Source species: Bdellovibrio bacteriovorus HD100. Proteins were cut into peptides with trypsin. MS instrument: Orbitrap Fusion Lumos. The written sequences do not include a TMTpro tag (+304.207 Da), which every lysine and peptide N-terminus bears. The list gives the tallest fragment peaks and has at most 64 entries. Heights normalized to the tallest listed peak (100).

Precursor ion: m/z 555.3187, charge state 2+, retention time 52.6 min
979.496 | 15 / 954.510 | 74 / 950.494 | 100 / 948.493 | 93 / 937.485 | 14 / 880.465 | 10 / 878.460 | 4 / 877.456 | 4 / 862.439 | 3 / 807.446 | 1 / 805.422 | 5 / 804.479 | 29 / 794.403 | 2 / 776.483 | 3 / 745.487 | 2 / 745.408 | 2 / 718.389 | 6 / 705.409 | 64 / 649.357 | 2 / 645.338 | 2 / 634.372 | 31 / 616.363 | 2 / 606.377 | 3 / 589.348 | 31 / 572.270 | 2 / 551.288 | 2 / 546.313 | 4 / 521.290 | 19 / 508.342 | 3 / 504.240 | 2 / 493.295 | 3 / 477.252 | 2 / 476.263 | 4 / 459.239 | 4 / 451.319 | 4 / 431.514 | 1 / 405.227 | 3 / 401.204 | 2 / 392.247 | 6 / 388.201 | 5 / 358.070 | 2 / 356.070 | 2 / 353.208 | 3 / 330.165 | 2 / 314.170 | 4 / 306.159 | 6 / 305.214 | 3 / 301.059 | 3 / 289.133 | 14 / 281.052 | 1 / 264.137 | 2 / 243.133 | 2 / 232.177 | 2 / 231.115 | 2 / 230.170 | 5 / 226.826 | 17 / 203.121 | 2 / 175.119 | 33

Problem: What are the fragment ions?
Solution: 175.119 [y1+]; 306.159 [y2+]; 405.227 [y3+]; 476.263 [y4+]; 589.348 [y5+]; 718.389 [y6+]; 392.247 [b1+]; 521.290 [b2+]; 634.372 [b3+]; 705.409 [b4+]; 804.479 [b5+]; 289.133 [y2-NH3+]; 388.201 [y3-NH3+]; 459.239 [y4-NH3+]; 616.363 [b3-H2O+]; 493.295 [a2+]; 606.377 [a3+]; 776.483 [a5+]; 546.313 [p-H2O++]; 314.170 [internal ELA]; 305.214 [whole tag]

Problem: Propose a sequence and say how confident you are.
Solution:
1. SELAVMR | confident, 99%

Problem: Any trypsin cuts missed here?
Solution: Count: 0.